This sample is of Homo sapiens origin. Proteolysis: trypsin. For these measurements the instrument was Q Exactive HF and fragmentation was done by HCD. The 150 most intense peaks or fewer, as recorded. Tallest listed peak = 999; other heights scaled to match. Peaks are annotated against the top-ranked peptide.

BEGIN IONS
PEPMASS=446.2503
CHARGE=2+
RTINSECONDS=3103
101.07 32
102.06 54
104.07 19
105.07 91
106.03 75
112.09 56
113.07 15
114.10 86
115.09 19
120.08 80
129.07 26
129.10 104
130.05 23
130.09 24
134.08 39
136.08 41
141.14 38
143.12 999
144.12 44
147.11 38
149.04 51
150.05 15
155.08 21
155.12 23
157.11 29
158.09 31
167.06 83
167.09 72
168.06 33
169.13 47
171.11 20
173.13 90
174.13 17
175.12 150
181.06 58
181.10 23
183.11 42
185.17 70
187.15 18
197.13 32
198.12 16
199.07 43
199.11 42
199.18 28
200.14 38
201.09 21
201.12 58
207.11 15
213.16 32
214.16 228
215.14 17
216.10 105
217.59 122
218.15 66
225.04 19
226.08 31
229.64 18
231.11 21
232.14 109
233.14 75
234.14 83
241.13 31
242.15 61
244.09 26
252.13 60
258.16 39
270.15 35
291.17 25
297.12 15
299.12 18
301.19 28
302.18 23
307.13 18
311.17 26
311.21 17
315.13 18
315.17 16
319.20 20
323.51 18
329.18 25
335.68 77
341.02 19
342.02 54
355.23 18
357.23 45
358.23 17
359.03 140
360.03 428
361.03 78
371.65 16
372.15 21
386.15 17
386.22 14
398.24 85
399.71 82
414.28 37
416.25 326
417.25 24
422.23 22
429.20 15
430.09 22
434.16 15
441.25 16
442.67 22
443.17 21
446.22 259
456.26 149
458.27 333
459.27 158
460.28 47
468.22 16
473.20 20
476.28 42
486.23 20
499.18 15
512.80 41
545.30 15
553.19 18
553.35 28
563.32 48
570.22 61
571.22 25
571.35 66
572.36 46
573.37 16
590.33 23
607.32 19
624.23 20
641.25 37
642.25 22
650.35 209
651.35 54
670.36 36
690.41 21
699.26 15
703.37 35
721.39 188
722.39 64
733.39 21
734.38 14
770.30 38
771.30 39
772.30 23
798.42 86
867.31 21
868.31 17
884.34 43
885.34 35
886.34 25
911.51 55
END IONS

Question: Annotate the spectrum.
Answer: {"120.08": "imm. F", "129.10": "y1-H2O", "130.09": "y1-NH3", "143.12": "a1", "144.12": "a1 isotope", "147.11": "y1", "171.11": "b1", "200.14": "y2-H2O", "201.12": "y2-NH3", "214.16": "a2", "218.15": "y2", "242.15": "b2", "252.13": "PTA-H2O internal", "270.15": "PTA internal", "301.19": "a3", "311.17": "b3-H2O", "319.20": "y3", "329.18": "b3", "398.24": "y4-H2O", "416.25": "y4", "417.25": "y4 isotope", "563.32": "y5", "650.35": "y6", "651.35": "y6 isotope", "703.37": "y7-H2O", "721.39": "y7", "722.39": "y7 isotope"}

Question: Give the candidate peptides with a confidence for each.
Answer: [+57.0215]-IASFPTAK - fairly high, 90%

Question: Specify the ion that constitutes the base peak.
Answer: The m/z 143.12 peak is a1, meaning the first residue (I), charge 1+, minus CO.

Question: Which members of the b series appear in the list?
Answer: b1, b2 and b3.

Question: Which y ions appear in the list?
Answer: y1, y2, y3, y4, y5, y6 and y7.

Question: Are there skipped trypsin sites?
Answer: Zero missed sites.